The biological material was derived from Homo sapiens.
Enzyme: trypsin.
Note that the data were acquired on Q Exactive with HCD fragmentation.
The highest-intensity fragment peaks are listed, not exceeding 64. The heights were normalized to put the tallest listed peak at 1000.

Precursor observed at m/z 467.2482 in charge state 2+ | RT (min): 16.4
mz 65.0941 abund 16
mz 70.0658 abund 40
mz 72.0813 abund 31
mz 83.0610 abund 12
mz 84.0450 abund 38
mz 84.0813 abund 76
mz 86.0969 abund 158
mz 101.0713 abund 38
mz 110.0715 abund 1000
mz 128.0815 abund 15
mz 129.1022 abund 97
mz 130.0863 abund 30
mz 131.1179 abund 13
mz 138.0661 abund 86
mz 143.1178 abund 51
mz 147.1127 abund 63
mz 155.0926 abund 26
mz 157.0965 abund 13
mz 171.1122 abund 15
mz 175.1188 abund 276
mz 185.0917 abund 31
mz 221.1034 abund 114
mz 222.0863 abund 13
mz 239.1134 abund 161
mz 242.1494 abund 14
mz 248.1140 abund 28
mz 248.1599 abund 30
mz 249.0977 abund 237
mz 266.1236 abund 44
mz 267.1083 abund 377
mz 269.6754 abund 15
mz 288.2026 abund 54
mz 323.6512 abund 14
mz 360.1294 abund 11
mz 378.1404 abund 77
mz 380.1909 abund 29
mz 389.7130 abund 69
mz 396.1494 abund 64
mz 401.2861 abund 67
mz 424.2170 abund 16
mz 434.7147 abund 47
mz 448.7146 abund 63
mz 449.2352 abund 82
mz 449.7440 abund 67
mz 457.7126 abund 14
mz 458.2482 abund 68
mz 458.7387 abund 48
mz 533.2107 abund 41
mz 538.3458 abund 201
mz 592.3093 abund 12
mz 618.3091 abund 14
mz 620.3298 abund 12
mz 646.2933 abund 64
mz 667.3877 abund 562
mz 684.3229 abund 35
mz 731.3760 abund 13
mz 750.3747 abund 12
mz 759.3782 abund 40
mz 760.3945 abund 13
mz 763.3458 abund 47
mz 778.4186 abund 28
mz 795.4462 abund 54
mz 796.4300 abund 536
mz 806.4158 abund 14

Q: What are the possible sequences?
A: HQ(+0.98)EHILR
Posterior probability: 0.99
Runners-up: none close

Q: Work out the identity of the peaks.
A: y1 (175.1188); y2 (288.2026); y3 (401.2861); y4 (538.3458); y4^2 (269.6754); y5 (667.3877); y6 (796.4300); b2 (267.1083); b3 (396.1494); b4 (533.2107); b5 (646.2933); b5^2 (323.6512); b6 (759.3782); b6^2 (380.1909); y6-H2O (778.4186); y6-H2O^2 (389.7130); b2-H2O (249.0977); b3-H2O (378.1404); a2 (239.1134); p-NH3^2 (458.7387); immonium E-H2O (84.0450); immonium L/I (86.0969); immonium H (110.0715)

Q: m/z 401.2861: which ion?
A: m/z 401.2861: y3, the last 3 residues (ILR), charge 1+.

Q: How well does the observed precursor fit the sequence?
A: The m/z should be 467.2487 in theory, so the error is -1.0 ppm.

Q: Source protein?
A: Transcription intermediary factor 1-beta (TRIM28, Q13263), residues 341 to 347.